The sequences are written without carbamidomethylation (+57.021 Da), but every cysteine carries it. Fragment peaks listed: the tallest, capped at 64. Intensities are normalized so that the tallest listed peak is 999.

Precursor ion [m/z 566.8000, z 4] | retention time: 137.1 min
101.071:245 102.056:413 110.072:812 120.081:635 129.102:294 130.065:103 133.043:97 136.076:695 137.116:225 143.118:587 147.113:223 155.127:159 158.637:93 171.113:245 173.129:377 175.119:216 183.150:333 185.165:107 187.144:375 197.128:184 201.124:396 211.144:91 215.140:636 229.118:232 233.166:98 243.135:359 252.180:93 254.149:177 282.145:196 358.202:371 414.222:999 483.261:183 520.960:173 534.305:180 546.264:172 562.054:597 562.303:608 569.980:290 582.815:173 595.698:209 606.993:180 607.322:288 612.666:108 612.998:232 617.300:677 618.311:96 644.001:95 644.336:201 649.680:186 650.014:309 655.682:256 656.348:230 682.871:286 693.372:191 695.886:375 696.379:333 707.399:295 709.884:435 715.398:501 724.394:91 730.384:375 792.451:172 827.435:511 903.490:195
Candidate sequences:
1. Q[+0.9840]GLEQFINKIAGHPLAQNER (tentative, 60%)
2. QGLEQ[+0.9840]FINKIAGHPLAQNER (speculative, 25%)
3. QGLEQFIN[+0.9840]KIAGHPLAQNER (speculative, 10%)
4. QGLEQFINKIAGHPLAQNER at M+1 (speculative, 5%)
Protein match: Sorting nexin-12 (SNX12, Q9UMY4) | Measured neutral mass: 2263.171 Da
Annotation for the first candidate: 414.222 y7^2+, 110.072 Imm-H, 617.300 y5, 120.081 Imm-F, 562.303 precursor-18^4+, 827.435 y7, 102.056 a1, 730.384 y6, 569.980 y15^3+, 655.682 y17^3+, 101.071 Imm-Q, 612.998 y16^3+ iso1, 175.119 y1, 282.145 b3-18, 693.372 y18^3+, 483.261 y13^3+, 520.960 y14^3+, 546.264 y4, 612.666 y16^3+, 724.394 y13^2+

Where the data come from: Sample organism: Homo sapiens. The proteins were cleaved with trypsin. Fragmentation mode: HCD.